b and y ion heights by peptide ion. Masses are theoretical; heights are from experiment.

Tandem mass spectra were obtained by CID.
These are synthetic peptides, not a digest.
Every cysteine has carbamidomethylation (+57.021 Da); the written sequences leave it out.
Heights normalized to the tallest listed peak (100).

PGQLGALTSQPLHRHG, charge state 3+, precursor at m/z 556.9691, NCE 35
[213.098] 2 (y2), [253.633] 2 (y4²⁺), [283.140] 24 (b3), [358.701] 12 (y6²⁺), [369.199] 8 (y3), [396.224] 14 (b4), [422.730] 1 (y7²⁺), [453.246] 3 (b5),
[466.246] 7 (y8²⁺), [506.258] 9 (y4), [516.770] 11 (y9²⁺), [524.283] 8 (b6), [573.312] 11 (y10²⁺), [608.831] 13 (y11²⁺), [619.342] 4 (y5), [637.367] 100 (b7),
[650.854] 2 (b13²⁺), [693.884] 58 (y13²⁺), [716.395] 23 (y6), [728.905] 5 (b14²⁺), [738.414] 3 (b8), [757.913] 11 (y14²⁺), [786.424] 57 (y15²⁺), [844.454] 1 (y7),
[953.505] 4 (b10)

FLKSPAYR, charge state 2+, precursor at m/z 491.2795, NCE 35
[175.119] 2 (y1), [261.160] 13 (b2), [361.203] 60 (y6²⁺), [389.255] 11 (b3), [409.219] 2 (y3), [417.745] 11 (y7²⁺), [476.287] 25 (b4), [506.272] 59 (y4),
[593.304] 100 (y5), [721.399] 69 (y6), [807.440] 3 (b7), [834.483] 2 (y7)

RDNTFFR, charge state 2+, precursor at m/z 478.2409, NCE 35
[175.119] 14 (y1), [244.117] 1 (b4²⁺), [272.135] 10 (b2), [322.187] 15 (y2), [342.677] 1 (y5²⁺), [386.178] 4 (b3), [391.185] 1 (b6²⁺), [400.190] 2 (y6²⁺),
[469.256] 100 (y3), [487.226] 4 (b4), [570.303] 5 (y4), [634.294] 19 (b5), [684.346] 17 (y5), [781.363] 23 (b6), [799.373] 11 (y6)

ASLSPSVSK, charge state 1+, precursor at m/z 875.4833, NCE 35
[333.213] 5 (y3), [359.193] 4 (b4), [420.245] 4 (y4), [456.245] 2 (b5), [517.298] 100 (y5), [543.277] 3 (b6), [604.330] 28 (y6), [642.346] 11 (b7),
[717.414] 12 (y7), [729.378] 6 (b8), [804.446] 4 (y8)

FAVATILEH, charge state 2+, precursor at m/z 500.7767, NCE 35
[156.077] 3 (y1), [219.113] 50 (b2), [285.119] 5 (y2), [318.181] 31 (b3), [389.218] 20 (b4), [391.724] 12 (y7²⁺), [398.203] 16 (y3), [427.243] 1 (y8²⁺),
[490.266] 7 (b5), [511.287] 16 (y4), [603.350] 9 (b6), [612.335] 58 (y5), [683.372] 86 (y6), [716.434] 5 (b7), [782.441] 100 (y7), [845.477] 1 (b8),
[853.478] 5 (y8)

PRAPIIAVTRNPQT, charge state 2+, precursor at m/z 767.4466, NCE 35
[254.161] 16 (b2), [325.198] 7 (b3), [345.177] 9 (y3), [360.232] 2 (b7²⁺), [408.222] 1 (y7²⁺), [409.766] 1 (b8²⁺), [443.741] 1 (y8²⁺), [459.220] 3 (y4),
[460.290] 2 (b9²⁺), [500.283] 2 (y9²⁺), [535.335] 7 (b5), [538.340] 39 (b10²⁺), [556.825] 2 (y10²⁺), [595.362] 75 (b11²⁺), [605.351] 4 (y11²⁺), [615.321] 10 (y5),
[643.888] 11 (b12²⁺), [648.419] 27 (b6), [707.917] 100 (b13²⁺), [716.369] 85 (y6), [718.920] 9 (y13²⁺), [719.456] 18 (b7), [815.437] 8 (y7), [818.525] 19 (b8),
[886.474] 22 (y8), [919.572] 6 (b9), [999.558] 14 (y9), [1075.673] 8 (b10), [1112.642] 3 (y10), [1209.695] 37 (y11), [1280.732] 46 (y12)